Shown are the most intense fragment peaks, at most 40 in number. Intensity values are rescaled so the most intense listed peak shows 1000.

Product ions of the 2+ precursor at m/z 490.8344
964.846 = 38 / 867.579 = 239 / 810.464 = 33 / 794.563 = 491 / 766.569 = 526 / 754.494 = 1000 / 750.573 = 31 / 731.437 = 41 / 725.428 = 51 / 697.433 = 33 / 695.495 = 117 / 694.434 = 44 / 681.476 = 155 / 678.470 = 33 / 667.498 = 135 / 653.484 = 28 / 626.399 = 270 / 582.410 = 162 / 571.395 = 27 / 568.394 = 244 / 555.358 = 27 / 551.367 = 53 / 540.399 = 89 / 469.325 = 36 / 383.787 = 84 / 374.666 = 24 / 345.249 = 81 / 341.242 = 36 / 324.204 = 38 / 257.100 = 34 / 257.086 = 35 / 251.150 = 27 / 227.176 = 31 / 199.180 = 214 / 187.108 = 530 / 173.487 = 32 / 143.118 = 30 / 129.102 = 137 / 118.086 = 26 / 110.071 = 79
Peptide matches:
  LLKARLVPA (high)
Formula: C46H85N13O10
Share of listed intensity explained: 71%
Measured neutral mass: 979.654 Da
Interpreted peaks: 754.49 -> y7, 187.11 -> y2, 766.57 -> a7, 794.56 -> b7, 626.40 -> y6, 867.58 -> y8, 199.18 -> a2, 582.41 -> b5, 667.50 -> a6, 695.50 -> b6, 469.33 -> int(LKAR), 678.47 -> b6-NH3, 227.18 -> b2, 555.36 -> y5

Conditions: The sample under study is from Homo sapiens. The sample: run type: fraction series; strain: SK-N-MC expressing HLA-A*02:01; material: cells; health: Ewing sarcoma; treatment: untreated; extract: HLA class I peptides (bb7.2 immunoprecipitation); fraction: 9. Digestion protocol: none (no protease). Data acquired on Orbitrap Fusion.